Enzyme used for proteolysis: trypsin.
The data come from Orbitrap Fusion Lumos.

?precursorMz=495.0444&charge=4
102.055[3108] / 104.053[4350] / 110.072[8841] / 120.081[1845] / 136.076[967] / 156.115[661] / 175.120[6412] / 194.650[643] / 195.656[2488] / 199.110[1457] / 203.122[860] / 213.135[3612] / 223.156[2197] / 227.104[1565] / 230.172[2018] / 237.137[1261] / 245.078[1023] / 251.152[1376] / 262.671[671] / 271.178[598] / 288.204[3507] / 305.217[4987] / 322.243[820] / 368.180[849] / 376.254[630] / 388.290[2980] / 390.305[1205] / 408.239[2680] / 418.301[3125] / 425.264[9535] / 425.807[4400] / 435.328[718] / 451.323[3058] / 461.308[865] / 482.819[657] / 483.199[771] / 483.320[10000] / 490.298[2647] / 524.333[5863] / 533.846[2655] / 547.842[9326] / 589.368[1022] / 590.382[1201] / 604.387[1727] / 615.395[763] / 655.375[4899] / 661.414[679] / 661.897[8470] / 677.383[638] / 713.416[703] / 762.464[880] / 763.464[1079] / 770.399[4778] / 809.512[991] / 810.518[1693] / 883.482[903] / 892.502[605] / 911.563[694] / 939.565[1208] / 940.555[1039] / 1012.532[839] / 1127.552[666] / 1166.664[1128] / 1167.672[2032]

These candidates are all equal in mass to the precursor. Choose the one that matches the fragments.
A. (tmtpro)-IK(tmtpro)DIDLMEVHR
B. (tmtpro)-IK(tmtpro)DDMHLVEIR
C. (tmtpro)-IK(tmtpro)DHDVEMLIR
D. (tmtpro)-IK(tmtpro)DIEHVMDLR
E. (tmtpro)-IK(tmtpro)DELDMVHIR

Answer E: (tmtpro)-IK(tmtpro)DELDMVHIR.

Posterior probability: 0.99
Fragment annotation: 102.055 imm E, 104.053 imm M, 110.072 imm H, 175.120 y1, 213.135 y3^2+, 223.156 internal HI-CO, 237.137 internal VH, 245.078 internal DE, 251.152 internal HI, 262.671 y4^2+, 271.178 y2-NH3, 288.204 y2, 305.217 intact tag, 390.305 a1, 408.239 y3-NH3, 418.301 b1, 425.264 y3, 425.807 b2^2+, 483.320 b3^2+, 524.333 y4, 547.842 b4^2+, 604.387 b5^2+, 655.375 y5, 661.897 b6^2+, 677.383 internal K(tmtpro)DE, 770.399 y6, 883.482 y7, 1012.532 y8, 1127.552 y9